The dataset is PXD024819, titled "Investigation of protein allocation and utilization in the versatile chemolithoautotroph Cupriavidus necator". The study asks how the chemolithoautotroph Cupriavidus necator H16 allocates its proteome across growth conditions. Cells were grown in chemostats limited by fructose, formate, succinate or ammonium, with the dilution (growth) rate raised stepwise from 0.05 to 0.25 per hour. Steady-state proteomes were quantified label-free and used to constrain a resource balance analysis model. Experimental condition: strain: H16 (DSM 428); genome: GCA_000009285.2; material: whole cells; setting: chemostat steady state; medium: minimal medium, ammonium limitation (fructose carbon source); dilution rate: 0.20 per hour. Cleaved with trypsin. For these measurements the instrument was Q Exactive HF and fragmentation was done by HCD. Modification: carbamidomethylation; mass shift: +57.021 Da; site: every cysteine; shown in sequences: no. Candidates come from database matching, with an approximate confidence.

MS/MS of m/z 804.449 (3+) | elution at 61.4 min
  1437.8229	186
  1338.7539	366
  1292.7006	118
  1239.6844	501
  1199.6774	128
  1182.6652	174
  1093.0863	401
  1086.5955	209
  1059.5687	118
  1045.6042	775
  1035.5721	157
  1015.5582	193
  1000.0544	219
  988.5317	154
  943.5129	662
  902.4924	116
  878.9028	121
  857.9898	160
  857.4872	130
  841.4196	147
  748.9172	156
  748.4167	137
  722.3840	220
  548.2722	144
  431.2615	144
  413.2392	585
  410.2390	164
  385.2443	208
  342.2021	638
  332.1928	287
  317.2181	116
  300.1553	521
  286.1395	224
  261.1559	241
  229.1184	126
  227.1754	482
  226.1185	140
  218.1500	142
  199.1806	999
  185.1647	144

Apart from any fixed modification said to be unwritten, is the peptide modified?
None to report.

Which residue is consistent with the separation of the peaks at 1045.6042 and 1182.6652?
Taking the difference yields 137.0610, in agreement with histidine (H), residue mass 137.0589.

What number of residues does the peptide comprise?
23 residues long.

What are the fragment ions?
a2 199.1806 | b2 227.1754 | int(LD) 229.1184 | y2 261.1559 | int(IGD) 286.1395 | int(LDA) 300.1553 | y3 332.1928 | b3 342.2021 | a4 385.2443 | b4 413.2392 | y4 431.2615 | y7 722.3840 | y16 2+ 857.4872 | y16 2+ 13C 857.9898 | y18 2+ 943.5129 | y19 2+ 1000.0544 | y20 2+ 1035.5721 | y10 1045.6042 | y21 2+ 1093.0863 | y11 1182.6652 | y12 1239.6844 | y13 1338.7539 | y14 1437.8229

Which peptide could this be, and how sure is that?
ILDAIGDLYVVGHPLIGAYVANK (0.99)
Likely also present: LPQALAGVGEWVAGKI/2 at m/z 804.96, with y3 317.2181 | b4 410.2390 | y10 1015.5582 | y11 1086.5955 | y12 1199.6774 | b13 1292.7006